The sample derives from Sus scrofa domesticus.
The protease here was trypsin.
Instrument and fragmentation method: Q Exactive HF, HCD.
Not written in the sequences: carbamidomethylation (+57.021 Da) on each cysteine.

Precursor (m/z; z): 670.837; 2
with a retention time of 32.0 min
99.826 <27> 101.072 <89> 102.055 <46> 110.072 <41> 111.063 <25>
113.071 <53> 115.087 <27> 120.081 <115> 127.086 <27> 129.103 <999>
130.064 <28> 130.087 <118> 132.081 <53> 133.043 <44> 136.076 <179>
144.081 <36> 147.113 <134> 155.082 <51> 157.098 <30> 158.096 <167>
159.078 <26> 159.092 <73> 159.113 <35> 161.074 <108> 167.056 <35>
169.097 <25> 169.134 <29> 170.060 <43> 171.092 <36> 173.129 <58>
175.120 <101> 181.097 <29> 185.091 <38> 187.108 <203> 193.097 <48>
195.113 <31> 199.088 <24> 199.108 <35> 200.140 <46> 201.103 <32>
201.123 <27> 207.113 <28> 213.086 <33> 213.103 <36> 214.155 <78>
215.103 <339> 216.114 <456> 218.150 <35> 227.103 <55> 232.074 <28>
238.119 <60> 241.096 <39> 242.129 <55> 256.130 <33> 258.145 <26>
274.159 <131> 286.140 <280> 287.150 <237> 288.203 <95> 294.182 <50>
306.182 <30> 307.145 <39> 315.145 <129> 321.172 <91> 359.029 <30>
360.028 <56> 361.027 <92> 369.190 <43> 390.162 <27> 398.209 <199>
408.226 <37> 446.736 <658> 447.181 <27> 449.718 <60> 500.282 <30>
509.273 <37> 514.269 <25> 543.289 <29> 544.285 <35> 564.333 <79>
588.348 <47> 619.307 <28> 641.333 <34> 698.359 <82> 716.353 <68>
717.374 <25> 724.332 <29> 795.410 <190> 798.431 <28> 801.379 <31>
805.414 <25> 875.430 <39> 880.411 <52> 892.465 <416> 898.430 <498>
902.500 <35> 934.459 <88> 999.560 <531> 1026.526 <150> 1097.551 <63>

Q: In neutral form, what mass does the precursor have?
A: 1339.659 Da, found by subtracting 1.00728 from the m/z and multiplying the difference by 2.

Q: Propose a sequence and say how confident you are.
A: DVAYPPGPPSNAR
Conf.: high, 99%

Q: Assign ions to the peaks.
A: imm(Y) 136.076 | y1 175.120 | a2 187.108 | b2 215.103 | a3 258.145 | b3 286.140 | y6 2+ 321.172 | y8 2+ 398.209 | y9 2+ 446.736 | y5 544.285 | y6 641.333 | y7 698.359 | y8 795.410 | y9-NH3 875.430 | y9 892.465

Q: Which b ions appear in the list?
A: b2 and b3.

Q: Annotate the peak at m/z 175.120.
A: That's y1 at m/z 175.120, in other words the last residue (R), charge 1+.